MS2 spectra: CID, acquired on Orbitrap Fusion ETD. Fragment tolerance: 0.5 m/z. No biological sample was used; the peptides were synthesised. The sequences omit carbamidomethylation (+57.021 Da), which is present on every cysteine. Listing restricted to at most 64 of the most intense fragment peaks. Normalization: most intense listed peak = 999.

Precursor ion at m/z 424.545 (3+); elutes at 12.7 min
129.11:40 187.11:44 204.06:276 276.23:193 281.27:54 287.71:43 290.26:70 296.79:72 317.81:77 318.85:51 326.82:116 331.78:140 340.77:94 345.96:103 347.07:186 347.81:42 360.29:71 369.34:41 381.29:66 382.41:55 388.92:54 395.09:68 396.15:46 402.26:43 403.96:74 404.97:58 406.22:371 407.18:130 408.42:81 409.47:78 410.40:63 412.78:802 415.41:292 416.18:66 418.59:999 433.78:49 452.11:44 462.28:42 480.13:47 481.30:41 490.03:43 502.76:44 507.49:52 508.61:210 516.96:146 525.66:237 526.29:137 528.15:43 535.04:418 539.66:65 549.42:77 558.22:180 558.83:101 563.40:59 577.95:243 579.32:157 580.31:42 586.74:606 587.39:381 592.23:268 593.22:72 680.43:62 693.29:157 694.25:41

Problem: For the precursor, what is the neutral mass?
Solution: It comes to 1270.613 Da, via (m/z − 1.00728) × 3.

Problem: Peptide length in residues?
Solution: It has 13 residues.

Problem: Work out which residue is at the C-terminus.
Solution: Lysine (K).

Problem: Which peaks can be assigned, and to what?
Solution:
- 204.06: y2 +GK
- 406.22: y4 +SD
- 592.23: y6 +GE
- 296.79: y6^2+
- 693.29: y7 +T
- 347.07: y7^2+
- 558.22: y11^2+
- 586.74: y12^2+ +G
- 395.09: b4
- 579.32: b6 +LA
- 290.26: b6^2+
- 680.43: b7 +T
- 340.77: b7^2+
- 433.78: b9^2+ +GE
- 187.11: y2-17
- 577.95: y12-18^2+
- 331.78: b7-18^2+
- 535.04: b11^2+ or y5
- 418.59: prec-18^3+
- 407.18: y4 isotope
- 580.31: b6 isotope
- 593.22: y6 isotope
- 694.25: y7 isotope

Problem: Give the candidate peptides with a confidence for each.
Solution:
1) VGTHLATGESDGK (99%)

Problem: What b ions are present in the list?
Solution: b4, b6, b7 and b9.

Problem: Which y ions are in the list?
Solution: y2, y4, y6, y7, y11 and y12.

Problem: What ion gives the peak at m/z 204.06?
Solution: m/z 204.06 is y2: the last 2 residues (GK), charge 1+.